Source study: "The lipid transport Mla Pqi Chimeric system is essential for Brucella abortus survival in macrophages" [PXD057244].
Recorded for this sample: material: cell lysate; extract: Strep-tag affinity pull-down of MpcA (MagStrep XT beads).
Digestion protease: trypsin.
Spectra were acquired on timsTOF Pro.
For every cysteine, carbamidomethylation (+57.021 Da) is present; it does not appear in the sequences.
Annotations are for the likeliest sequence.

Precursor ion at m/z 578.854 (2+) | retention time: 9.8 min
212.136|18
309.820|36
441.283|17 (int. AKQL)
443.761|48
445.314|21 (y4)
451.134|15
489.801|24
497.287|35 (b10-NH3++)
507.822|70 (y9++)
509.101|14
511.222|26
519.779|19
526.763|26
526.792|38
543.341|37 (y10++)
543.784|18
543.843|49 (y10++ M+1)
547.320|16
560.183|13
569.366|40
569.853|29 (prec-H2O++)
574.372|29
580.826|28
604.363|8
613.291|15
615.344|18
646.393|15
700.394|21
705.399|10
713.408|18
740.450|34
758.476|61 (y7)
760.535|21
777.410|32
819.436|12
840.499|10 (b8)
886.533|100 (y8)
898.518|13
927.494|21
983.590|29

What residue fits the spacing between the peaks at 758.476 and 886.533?
The gap comes to 128.057. The residue that fits is glutamine (Q), residue mass 128.059.

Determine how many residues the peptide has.
A total of 11 residues.

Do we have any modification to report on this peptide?
Modifications to report: none.

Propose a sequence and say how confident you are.
AAKQLAEKGLK [0.99]

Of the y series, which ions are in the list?
y4, y7, y8, y9 and y10.

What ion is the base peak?
That peak, m/z 886.533, is y8: the last 8 residues (QLAEKGLK), charge 1+.